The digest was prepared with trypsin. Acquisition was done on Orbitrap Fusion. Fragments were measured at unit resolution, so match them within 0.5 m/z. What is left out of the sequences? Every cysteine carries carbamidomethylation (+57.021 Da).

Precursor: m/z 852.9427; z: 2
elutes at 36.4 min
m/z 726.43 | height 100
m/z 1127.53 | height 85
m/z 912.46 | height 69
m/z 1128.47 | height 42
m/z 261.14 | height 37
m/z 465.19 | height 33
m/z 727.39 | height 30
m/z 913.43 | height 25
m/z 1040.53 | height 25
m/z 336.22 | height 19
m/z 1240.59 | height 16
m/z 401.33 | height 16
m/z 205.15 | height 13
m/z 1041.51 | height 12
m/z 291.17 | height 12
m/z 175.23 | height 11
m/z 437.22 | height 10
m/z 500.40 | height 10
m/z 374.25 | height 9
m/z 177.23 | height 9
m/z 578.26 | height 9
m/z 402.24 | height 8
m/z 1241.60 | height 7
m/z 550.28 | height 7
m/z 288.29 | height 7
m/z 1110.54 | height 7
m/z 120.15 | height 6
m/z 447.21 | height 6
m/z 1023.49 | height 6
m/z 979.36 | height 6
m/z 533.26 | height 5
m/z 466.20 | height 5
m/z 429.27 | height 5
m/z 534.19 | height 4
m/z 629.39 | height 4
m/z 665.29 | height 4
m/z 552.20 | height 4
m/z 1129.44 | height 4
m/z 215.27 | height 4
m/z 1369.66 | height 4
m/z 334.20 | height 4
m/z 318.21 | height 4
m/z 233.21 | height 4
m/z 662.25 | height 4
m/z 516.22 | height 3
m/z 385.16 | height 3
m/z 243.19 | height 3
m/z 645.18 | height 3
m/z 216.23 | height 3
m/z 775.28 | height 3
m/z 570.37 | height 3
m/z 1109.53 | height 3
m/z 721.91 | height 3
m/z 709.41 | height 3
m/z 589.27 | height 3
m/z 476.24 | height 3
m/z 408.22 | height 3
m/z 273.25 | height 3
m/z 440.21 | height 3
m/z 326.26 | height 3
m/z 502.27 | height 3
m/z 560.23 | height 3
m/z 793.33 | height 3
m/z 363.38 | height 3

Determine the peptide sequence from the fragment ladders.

The precursor sits at m/z 852.9427 with charge 2+, so the neutral mass is 1703.871 Da.

Stepping through the y ions from the C-terminus, beginning from water plus a proton (19.018):
y1 175.23: +156.21 = R
y2 288.29: +113.06 = L/I
y3 401.33: +113.04 = L/I
y4 500.40: +99.07 = V
y5 629.39: +128.99 = E
y6 726.43: +97.04 = P
y7 912.46: +186.03 = W
y8 1040.53: +128.07 = K/Q
y9 1127.53: +87.00 = S
y10 1240.59: +113.06 = L/I
y11 1369.66: +129.07 = E
From the last y ion to the intact peptide (MH+): 335.22 = an unassigned stretch

b ladder, read from the N-terminal end, beginning with a proton (1.007):
b2 205.15: +204.14 = a gap that fits F + G, or G + M(+15.99) (order open)
b3 336.22: +131.07 = M
b4 465.19: +128.97 = E
b5 578.26: +113.07 = L/I
b6 665.29: +87.03 = S
b7 793.33: +128.04 = K/Q
b8 979.36: +186.03 = W

Sequence with mass gaps: (204.14 Da)MELS(K/Q)WPEVLLR. I and L are not distinguished.

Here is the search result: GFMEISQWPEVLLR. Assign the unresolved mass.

The gap of 204.14 is GF, calculated 204.090.
The peptide's calculated mass is 1703.871 Da.

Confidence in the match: confident
Annotation: 120.15 F immonium | 175.23 y1 | 177.23 a2 | 205.15 b2 | 288.29 y2 | 318.21 b3-H2O | 336.22 b3 | 401.33 y3 | 437.22 a4 | 447.21 b4-H2O | 465.19 b4 | 466.20 b4 isotope | 500.40 y4 | 550.28 a5 | 560.23 b5-H2O | 578.26 b5 | 629.39 y5 | 665.29 b6 | 709.41 y6-NH3 | 726.43 y6 | 727.39 y6 isotope | 775.28 b7-H2O | 793.33 b7 | 912.46 y7 | 913.43 y7 isotope | 979.36 b8 | 1023.49 y8-NH3 | 1040.53 y8 | 1041.51 y8 isotope | 1109.53 y9-H2O | 1110.54 y9-NH3 | 1127.53 y9 | 1128.47 y9 isotope | 1240.59 y10 | 1241.60 y10 isotope | 1369.66 y11